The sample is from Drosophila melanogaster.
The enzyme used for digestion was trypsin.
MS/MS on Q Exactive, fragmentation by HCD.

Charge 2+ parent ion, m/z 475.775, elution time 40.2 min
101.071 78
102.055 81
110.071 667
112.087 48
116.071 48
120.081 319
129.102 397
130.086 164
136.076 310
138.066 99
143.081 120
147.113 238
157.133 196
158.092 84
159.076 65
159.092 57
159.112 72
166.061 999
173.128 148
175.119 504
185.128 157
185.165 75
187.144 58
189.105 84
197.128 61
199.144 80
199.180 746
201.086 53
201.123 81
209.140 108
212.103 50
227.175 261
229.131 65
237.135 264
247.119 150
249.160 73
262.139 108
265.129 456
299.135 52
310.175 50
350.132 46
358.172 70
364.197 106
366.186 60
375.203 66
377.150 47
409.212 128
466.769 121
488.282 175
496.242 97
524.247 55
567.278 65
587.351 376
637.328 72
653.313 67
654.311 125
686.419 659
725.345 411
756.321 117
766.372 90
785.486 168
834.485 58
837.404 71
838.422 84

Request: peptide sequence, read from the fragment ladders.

Taking the precursor at m/z 475.775 with its charge of 2+, we get a neutral mass of 949.535 Da.

Start at 19.018 (water plus a proton) and follow the y series from the C-terminus:
y1 175.119: +156.101 = R
y(n) 488.282: +313.163 = a gap, not read here
y(n) 587.351: +99.069 = V
y(n) 686.419: +99.068 = V
y(n) 785.486: +99.067 = V
From: last y ion; to: whole peptide (MH+); difference: 165.06 = H with the terminal +27.99

Here is the b series, read from the N-terminus and starting from a proton (1.007):
b1 166.061: +165.054 = H with the terminal +27.99
b2 265.129: +99.068 = V
b3 364.197: +99.068 = V

These steps get as far as [Formyl]-HVVV[gap 313.163]R, leaving the gaps open.

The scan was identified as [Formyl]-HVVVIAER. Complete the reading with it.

IAE accounts for the 313.163 gap (calc. 313.164).
The whole peptide comes to 949.535 Da, against 949.535 measured.

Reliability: fairly high, 90%
Matched peaks:
102.055,imm E
110.071,imm H
112.087,imm R-NH3
138.066,a1+
157.133,internal IA-CO
158.092,y1-NH3+
166.061,b1+
175.119,y1+
185.128,internal IA
199.144,internal VV
201.086,internal AE
237.135,a2+
247.119,b2-H2O+
265.129,b2+
358.172,y3-NH3+
364.197,b3+
466.769,p-H2O++
488.282,y4+
587.351,y5+
686.419,y6+
785.486,y7+